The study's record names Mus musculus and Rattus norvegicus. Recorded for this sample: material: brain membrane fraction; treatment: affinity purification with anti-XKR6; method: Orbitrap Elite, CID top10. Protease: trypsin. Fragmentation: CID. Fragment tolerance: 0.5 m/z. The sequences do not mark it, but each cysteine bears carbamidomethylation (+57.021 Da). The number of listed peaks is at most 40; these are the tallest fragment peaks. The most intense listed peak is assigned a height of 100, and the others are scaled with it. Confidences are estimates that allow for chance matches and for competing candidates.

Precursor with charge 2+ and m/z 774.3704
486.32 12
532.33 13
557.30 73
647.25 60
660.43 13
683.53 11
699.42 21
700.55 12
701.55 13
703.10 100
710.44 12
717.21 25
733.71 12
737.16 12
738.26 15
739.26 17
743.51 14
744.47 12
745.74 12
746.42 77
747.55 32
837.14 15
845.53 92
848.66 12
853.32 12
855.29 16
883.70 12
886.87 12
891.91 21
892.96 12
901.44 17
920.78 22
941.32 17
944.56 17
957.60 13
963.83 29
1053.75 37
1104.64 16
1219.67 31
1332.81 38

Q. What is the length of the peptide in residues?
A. The peptide is 13 residues long.

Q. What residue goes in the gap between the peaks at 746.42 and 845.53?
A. Gap 99.11: valine (V), residue mass 99.07.

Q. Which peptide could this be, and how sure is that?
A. SQLS[Formyl]CVVVDDIER
How sure: 0.85
Alternatives: something unlisted 0.15

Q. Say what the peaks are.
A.
y4	532.33
y5	647.25
y6	746.42
y6 13C	747.55
y7	845.53
b8	901.44
y8	944.56
y9	1104.64
y10	1219.67
y11	1332.81

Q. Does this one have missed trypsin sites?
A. No site was missed.